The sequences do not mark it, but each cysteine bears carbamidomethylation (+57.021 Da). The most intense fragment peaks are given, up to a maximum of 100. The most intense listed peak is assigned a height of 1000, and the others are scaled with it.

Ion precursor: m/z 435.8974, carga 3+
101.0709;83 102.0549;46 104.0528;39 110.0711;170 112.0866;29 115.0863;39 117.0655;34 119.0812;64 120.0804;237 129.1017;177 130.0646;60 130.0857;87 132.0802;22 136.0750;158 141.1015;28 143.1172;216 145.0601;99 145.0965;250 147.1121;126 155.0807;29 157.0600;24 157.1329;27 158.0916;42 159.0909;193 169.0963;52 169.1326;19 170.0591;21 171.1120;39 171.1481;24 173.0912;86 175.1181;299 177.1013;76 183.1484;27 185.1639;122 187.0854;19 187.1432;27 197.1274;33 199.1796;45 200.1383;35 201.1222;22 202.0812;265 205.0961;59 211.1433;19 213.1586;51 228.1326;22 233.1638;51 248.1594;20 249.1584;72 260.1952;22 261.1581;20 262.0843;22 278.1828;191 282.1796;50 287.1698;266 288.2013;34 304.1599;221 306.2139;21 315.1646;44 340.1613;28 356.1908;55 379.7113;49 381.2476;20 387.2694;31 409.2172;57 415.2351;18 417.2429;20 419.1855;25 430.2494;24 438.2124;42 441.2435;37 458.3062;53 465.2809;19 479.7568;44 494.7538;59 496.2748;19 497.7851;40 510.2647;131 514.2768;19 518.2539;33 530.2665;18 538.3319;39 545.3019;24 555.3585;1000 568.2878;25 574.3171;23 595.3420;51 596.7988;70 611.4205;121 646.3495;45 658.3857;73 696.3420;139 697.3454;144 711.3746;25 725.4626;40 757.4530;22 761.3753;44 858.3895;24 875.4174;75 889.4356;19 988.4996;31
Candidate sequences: {"IGFLNDKVDER": 0.99}
Modified residues: none; Matched intensity: 22%; Bonds covered: 10 of 10; Species: Sparus aurata; Residues whose order the peaks leave open: none
Identified fragments: 102.0549: imm. E | 112.0866: imm. R-17 | 120.0804: imm. F | 143.1172: a2 | 158.0916: y1-17 | 171.1120: b2 | 175.1181: y1 | 304.1599: y2 | 315.1646: y5-17^2+ | 419.1855: y3 | 438.2124: y7^2+ | 494.7538: y8^2+ | 518.2539: y4 | 545.3019: b5 | 568.2878: y9^2+ | 596.7988: y10^2+ | 646.3495: y5 | 761.3753: y6 | 858.3895: y7-17 | 875.4174: y7 | 988.4996: y8

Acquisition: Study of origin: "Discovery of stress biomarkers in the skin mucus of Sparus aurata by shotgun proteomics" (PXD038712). The sample analysed here came from Sparus aurata. Recorded for this sample: material: skin mucus; treatment: hypoxia. Enzyme: trypsin. The spectra were recorded on Q Exactive.